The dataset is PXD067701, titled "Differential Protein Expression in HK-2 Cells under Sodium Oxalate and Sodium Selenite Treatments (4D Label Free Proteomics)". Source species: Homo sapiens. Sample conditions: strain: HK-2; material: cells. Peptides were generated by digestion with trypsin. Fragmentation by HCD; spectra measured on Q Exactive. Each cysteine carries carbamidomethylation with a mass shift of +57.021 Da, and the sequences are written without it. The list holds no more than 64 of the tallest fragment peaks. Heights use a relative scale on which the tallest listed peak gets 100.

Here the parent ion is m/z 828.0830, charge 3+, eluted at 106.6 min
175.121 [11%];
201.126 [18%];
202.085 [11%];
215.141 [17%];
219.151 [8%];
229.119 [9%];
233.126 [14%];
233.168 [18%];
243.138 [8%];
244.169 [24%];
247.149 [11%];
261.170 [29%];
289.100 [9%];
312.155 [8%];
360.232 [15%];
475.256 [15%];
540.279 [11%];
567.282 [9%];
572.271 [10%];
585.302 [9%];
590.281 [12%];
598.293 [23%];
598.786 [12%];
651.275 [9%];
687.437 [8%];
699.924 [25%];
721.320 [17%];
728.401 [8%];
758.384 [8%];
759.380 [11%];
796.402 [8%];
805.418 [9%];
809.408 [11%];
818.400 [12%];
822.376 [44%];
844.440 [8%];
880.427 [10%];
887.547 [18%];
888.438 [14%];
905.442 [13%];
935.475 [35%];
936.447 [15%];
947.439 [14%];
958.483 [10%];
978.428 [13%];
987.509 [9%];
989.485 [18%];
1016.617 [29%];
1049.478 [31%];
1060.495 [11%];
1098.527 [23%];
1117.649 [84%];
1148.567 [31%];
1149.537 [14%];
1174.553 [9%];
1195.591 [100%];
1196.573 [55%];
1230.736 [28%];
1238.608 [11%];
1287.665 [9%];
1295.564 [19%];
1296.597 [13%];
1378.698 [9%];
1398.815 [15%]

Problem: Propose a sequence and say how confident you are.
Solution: ELSSSVQTDINLPYLTMDSSGPK (high)

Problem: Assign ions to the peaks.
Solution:
y11	1195.591
y8	822.376
y9	935.475
y2	244.169
y10	1098.527
y11²⁺	598.293
a2	215.141
y7	721.320
y5	475.256
b9	947.439
y6	590.281
y14-H2O²⁺	759.380
y6-H2O	572.271
b11	1174.553
b6-H2O	585.302
b12	1287.665
b2	243.138
b3-H2O	312.155

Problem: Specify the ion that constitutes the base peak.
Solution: The m/z 1195.591 peak is y11, meaning the last 11 residues (PYLTMDSSGPK), charge 1+.

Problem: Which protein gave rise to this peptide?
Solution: Stress-70 protein, mitochondrial (HSPA9, P38646), residues 318 to 340.

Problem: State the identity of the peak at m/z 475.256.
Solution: mz=475.256; ion=y5; description=the last 5 residues (SSGPK), charge 1+

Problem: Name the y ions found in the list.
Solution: y2, y5, y6, y7, y8, y9, y10 and y11.